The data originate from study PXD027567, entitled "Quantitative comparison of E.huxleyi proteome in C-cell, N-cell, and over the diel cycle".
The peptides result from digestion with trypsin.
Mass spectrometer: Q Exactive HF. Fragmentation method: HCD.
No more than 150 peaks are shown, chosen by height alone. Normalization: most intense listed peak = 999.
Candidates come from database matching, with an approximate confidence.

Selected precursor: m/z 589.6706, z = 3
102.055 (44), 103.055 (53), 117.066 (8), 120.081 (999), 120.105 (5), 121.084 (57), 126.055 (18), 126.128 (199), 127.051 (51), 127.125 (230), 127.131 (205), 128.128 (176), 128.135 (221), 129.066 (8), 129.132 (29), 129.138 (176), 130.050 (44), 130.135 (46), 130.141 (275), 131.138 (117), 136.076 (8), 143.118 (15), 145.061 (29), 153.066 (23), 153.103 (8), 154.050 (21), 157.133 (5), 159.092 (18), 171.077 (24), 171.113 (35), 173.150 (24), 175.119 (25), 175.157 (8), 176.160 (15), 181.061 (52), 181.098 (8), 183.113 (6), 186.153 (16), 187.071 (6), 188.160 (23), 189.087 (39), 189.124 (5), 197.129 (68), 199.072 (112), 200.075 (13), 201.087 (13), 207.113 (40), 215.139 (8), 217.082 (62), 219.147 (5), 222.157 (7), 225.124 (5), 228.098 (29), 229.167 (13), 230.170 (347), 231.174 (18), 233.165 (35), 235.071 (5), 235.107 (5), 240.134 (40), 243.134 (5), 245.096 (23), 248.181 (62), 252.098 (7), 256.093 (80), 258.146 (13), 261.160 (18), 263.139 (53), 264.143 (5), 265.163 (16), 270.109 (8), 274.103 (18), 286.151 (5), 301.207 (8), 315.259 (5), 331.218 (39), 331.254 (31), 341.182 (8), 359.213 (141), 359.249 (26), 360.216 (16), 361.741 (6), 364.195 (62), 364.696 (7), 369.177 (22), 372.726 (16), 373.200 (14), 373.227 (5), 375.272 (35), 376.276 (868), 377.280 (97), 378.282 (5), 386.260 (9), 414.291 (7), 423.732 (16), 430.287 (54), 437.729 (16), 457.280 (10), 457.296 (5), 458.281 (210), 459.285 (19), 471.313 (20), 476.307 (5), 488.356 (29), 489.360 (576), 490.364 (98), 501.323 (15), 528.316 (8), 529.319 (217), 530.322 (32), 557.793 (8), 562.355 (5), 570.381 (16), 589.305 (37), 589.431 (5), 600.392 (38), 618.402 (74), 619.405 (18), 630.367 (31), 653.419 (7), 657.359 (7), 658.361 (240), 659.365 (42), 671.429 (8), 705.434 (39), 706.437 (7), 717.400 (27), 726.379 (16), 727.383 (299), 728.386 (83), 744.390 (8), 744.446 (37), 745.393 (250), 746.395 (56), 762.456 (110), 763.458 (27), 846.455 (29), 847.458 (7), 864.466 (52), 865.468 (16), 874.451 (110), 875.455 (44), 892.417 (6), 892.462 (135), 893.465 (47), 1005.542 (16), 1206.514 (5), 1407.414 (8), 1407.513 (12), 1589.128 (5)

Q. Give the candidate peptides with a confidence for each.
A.
1. (tmt)-EVAESFLGSEIK(tmt) [99%]

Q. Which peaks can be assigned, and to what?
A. 102.055 [Imm-E], 117.066 [internal-GS-CO], 120.081 [Imm-F], 121.084 [Imm-F 13C], 126.128 [tag reporter], 127.051 [internal-GS-H2O], 127.125 [tag reporter], 127.131 [tag reporter], 128.128 [tag reporter], 128.135 [tag reporter], 129.132 [tag reporter], 129.138 [tag reporter], 130.135 [tag reporter], 130.141 [tag reporter], 131.138 [tag reporter], 143.118 [internal-VA-CO], 145.061 [internal-GS], 171.113 [internal-VA], 189.087 [internal-ES-CO], 199.072 [internal-ES-H2O], 200.075 [internal-ES-H2O 13C], 201.087 [internal-AE], 207.113 [internal-SF-CO], 215.139 [internal-EI-CO], 217.082 [internal-ES], 225.124 [internal-EI-H2O], 230.170 [tag ion], 231.174 [tag ion 13C], 233.165 [internal-FL-CO], 235.107 [internal-SF], 240.134 [internal-LGS-H2O], 243.134 [internal-EI], 256.093 [internal-GSE-H2O], 258.146 [internal-LGS], 261.160 [internal-FL], 274.103 [internal-GSE], 331.218 [a1], 359.213 [b1], 359.249 [y1-NH3], 360.216 [b1 13C], 372.726 [y5-H2O 2+], 373.227 [y5-H2O 2+ 13C], 376.276 [y1], 377.280 [y1 13C], 378.282 [y1 13C2], 430.287 [a2], 458.281 [b2], 459.285 [b2 13C], 489.360 [y2], 490.364 [y2 13C], 501.323 [a3], 529.319 [b3], 530.322 [b3 13C], 600.392 [y3-H2O], 618.402 [y3], 619.405 [y3 13C], 630.367 [a4], 658.361 [b4], 659.365 [b4 13C], 705.434 [y4], 706.437 [y4 13C], 717.400 [a5], 727.383 [b5-H2O], 728.386 [b5-H2O 13C], 744.446 [y5-H2O], 745.393 [b5], 746.395 [b5 13C], 762.456 [y5], 763.458 [y5 13C], 864.466 [a6], 865.468 [a6 13C], 874.451 [b6-H2O], 875.455 [b6-H2O 13C], 892.462 [b6], 893.465 [b6 13C], 1005.542 [b7]

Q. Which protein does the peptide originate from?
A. Heat shock protein 70 (EMIHUDRAFT_441734, R1DD63), residues 135 to 146 (not unique: other genes encoding it, 1).